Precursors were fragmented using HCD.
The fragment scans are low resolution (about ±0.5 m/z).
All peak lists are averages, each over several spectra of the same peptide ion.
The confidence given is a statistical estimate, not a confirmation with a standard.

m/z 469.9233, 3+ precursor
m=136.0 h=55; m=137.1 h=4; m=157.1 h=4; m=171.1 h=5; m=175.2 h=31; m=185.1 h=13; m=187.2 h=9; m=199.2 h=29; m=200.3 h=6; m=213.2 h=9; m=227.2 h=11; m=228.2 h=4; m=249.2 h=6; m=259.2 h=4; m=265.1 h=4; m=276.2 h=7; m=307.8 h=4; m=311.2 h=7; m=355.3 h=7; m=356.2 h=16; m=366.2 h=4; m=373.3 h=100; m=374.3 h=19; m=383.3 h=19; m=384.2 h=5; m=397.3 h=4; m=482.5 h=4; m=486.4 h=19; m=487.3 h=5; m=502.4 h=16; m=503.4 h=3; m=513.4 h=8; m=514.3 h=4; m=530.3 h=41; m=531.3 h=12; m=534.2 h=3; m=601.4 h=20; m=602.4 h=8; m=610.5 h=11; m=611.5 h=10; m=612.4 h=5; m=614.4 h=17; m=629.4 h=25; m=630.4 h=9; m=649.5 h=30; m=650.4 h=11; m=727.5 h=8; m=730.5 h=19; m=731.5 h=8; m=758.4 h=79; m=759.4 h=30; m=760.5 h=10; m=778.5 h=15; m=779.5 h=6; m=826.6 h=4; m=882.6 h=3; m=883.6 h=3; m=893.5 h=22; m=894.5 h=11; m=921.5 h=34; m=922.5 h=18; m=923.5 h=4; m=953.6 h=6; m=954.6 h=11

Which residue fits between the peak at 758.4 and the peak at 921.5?
A gap of 163.1 fits tyrosine (Y), residue mass 163.1.

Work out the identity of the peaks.
mz,ion
136.0,Y immonium
187.2,y3²⁺
199.2,a2
227.2,b2
259.2,y2-NH3
276.2,y2
355.3,y3-H2O
356.2,b3-H2O or y3-NH3
373.3,y3
758.4,y7
759.4,y7 13C
921.5,y8
922.5,y8 13C

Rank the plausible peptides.
- LLM(ox)IYASINPEK (confidence 0.99)

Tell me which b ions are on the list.
b2.